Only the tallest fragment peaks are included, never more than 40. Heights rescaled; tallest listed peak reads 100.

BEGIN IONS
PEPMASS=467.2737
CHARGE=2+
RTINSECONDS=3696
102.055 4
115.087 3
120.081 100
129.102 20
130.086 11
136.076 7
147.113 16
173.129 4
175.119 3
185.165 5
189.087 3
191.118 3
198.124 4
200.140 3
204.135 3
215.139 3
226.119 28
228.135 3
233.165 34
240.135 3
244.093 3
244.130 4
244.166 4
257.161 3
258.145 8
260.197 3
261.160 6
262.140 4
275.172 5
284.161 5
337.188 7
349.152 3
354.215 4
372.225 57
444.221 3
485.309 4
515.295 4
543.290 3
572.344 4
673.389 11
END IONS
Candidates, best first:
- FLTSLPQK (prob. 99%)
PTMs: none
Cleavages seen: 6 of 7
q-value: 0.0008
From protein: Putative metallophosphoesterase (HMPREF0397_1878, D5RF93)
Organism: Fusobacterium nucleatum
Precursor neutral mass: 932.533 Da
Residues whose order the peaks leave open: F1-L2
Explained peaks: [(147.113, "y1"), (275.172, "y2"), (372.225, "y3"), (485.309, "y4"), (572.344, "y5"), (673.389, "y6"), (261.160, "b2"), (129.102, "y1-H2O"), (130.086, "y1-NH3"), (257.161, "y2-H2O"), (258.145, "y2-NH3"), (354.215, "y3-H2O"), (233.165, "a2"), (189.087, "int(TS)"), (198.124, "int(PQ-CO)"), (215.139, "int(LT)"), (226.119, "int(PQ)"), (120.081, "F immonium")]

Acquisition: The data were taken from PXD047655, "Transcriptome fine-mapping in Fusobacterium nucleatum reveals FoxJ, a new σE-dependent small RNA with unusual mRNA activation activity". Material from Fusobacterium nucleatum subsp. nucleatum ATCC 23726 was analysed. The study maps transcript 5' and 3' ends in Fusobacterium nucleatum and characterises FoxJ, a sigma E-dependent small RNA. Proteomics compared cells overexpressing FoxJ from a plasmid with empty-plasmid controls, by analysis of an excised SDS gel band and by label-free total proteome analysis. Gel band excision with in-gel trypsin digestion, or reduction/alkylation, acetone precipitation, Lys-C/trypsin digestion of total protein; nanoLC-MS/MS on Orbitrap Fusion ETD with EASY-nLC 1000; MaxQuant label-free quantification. Digestion protease: trypsin. The fragmentation method was HCD, and the measurements were made on Orbitrap Fusion.